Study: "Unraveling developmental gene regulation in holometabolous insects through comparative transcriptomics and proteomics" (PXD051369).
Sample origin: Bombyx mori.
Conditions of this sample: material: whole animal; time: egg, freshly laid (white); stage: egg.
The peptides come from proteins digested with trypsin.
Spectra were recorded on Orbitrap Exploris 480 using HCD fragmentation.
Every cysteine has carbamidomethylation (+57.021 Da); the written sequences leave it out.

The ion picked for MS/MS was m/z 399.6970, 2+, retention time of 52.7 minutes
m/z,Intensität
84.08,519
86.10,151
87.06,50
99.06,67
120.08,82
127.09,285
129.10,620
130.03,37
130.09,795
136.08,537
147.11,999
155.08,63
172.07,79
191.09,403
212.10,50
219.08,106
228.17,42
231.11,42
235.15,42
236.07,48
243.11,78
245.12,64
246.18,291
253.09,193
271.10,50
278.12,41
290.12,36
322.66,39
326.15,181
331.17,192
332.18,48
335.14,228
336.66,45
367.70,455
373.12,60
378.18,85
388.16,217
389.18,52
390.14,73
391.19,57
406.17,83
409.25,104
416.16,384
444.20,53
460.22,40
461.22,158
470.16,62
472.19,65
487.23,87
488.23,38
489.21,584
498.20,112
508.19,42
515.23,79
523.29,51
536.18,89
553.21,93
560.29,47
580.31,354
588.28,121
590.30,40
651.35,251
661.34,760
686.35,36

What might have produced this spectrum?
{"M[Oxidation]AGVYNK": "95%"}

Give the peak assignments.
84.08 -> K-NH3 immonium, 87.06 -> N immonium, 129.10 -> y1-H2O, 130.09 -> y1-NH3, 136.08 -> Y immonium, 147.11 -> y1, 155.08 -> b2-CH4SO, 191.09 -> a2, 212.10 -> b3-CH4SO, 219.08 -> b2, 367.70 -> precursor-CH4SO²⁺, 391.19 -> precursor-NH3²⁺, 523.29 -> y4, 580.31 -> y5, 588.28 -> b6-CH4SO, 651.35 -> y6

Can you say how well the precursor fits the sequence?
Calc. m/z 399.6944, error +6.6 ppm.

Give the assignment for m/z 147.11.
What appears at m/z 147.11 is y1, namely the last residue (K), charge 1+.